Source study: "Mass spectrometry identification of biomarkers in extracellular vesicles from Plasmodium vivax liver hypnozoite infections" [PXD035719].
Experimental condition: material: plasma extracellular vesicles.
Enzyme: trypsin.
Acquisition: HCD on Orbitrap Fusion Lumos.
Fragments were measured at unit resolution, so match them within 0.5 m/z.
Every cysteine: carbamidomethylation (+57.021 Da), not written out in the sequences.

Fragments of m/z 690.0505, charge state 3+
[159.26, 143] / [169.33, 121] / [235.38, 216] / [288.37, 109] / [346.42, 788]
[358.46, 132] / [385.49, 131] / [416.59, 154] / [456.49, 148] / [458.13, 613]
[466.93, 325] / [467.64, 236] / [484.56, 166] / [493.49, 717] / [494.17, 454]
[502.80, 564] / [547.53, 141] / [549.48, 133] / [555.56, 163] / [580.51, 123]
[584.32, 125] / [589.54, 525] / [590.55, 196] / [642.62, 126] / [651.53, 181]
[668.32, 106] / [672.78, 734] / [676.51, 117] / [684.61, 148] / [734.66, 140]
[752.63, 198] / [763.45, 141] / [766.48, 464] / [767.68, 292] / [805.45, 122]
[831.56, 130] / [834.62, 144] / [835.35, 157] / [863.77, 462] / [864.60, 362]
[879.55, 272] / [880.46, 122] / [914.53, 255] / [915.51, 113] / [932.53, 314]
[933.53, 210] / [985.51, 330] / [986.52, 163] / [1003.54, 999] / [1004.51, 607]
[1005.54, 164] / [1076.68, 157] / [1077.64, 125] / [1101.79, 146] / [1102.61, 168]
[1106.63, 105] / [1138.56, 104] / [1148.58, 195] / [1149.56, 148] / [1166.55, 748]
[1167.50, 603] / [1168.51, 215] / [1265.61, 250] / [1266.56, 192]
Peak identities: 169.33 -> a2 | 580.51 -> y4 | 651.53 -> y5 | 752.63 -> b7 | 766.48 -> y6 | 767.68 -> y6 isotope | 831.56 -> b8-H2O | 879.55 -> y7 | 880.46 -> y7 isotope | 985.51 -> y17(2+) | 1076.68 -> b10 | 1077.64 -> b10 isotope | 1106.63 -> y9
Best candidate: VPLLLSEPINIIDALEM(diox)R
Probability correct: 0.40
Other contenders: something unlisted 0.60